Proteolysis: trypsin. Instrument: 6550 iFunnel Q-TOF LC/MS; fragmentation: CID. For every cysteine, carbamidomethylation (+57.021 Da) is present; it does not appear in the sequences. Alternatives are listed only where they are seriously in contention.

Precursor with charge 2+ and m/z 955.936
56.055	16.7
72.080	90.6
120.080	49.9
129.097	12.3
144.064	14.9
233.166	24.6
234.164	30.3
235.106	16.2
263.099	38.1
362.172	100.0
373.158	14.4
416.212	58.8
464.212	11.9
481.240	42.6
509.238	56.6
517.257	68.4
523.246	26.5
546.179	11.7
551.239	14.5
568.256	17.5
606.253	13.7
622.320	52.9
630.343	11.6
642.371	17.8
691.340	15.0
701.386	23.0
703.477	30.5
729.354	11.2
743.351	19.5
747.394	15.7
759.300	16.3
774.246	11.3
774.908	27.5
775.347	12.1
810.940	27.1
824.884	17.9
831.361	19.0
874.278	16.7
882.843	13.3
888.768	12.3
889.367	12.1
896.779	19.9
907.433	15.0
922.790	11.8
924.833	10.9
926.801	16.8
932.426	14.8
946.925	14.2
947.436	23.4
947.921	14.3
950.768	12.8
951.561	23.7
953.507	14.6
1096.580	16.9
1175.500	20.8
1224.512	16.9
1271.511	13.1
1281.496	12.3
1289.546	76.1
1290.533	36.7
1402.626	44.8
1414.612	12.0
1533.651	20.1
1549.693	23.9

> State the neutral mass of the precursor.
By the relation M = (m/z − 1.00728) × 2, M is 1909.857 Da.

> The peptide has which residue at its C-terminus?
Lysine, i.e. K.

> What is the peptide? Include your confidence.
FDVFINDEDDALTGPDK - confident

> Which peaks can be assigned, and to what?
362.172 -> b3; 72.080 -> imm V; 1289.546 -> y12; 517.257 -> y5; 416.212 -> y4; 509.238 -> b4; 622.320 -> b5; 120.080 -> imm F; 1402.626 -> y13; 481.240 -> a4; 263.099 -> b2; 1549.693 -> y14; 701.386 -> y7; 1175.500 -> y11; 824.884 -> y15++; 235.106 -> a2; 946.925 -> precursor-H2O++; 775.347 -> y14++; 630.343 -> y6

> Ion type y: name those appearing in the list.
y4, y5, y6, y7, y11, y12, y13, y14 and y15.

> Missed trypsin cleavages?
No missed cleavages.

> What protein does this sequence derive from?
Polyphenol oxidase (L484_012131, W9RDC2, Morus notabilis), residues 518 to 534.

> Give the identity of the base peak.
The ion observed at m/z 362.172 is b3. It represents the first 3 residues (FDV), charge 1+.